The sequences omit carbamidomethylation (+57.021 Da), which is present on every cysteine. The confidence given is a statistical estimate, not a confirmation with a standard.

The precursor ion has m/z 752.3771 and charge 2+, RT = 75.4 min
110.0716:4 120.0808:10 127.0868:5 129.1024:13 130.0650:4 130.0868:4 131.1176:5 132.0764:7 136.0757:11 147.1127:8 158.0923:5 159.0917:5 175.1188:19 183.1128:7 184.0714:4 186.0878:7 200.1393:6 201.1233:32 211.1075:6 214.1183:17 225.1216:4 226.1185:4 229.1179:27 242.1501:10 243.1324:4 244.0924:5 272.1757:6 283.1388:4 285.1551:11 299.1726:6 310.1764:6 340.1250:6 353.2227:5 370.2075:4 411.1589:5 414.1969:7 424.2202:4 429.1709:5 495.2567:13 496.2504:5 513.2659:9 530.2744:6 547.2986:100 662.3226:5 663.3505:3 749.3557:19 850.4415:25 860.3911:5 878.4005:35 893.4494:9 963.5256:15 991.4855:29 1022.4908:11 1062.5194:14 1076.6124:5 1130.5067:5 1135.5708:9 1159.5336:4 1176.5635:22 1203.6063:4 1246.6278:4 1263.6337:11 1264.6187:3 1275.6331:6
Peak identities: 175.1188 [y1]; 547.2986 [y4]; 662.3226 [y5]; 749.3557 [y6]; 878.4005 [y7]; 991.4855 [y8]; 496.2504 [y8^2]; 1062.5194 [y9]; 1176.5635 [y10]; 1275.6331 [y11]; 229.1179 [b2]; 513.2659 [b5]; 158.0923 [y1-NH3]; 530.2744 [y4-NH3]; 860.3911 [y7-H2O]; 1159.5336 [y10-NH3]; 211.1075 [b2-H2O]; 310.1764 [b3-H2O]; 424.2202 [b4-H2O]; 495.2567 [b5-H2O]; 201.1233 [a2]; 186.0878 [internal NA]; 214.1183 [internal VN]; 225.1216 [internal LE-H2O]; 226.1185 [internal PQ]; 243.1324 [internal LE]; 285.1551 [internal VNA]; 299.1726 [internal NAL]; 120.0808 [immonium F]
Peptide candidates:
- EVVNALESDPQFR | 0.99
PTMs: none
Error: +2.1 ppm
Explained intensity: 64%
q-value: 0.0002
Organism: Tenebrio molitor
Observed mass: 1502.740 Da

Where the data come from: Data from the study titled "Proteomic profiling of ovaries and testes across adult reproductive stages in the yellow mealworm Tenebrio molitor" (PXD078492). Derived from Tenebrio molitor. The sample: material: ovary; time: 1 days post-eclosion. Digestion: trypsin. Mass spectrometer: Q Exactive HF. Fragmentation method: HCD.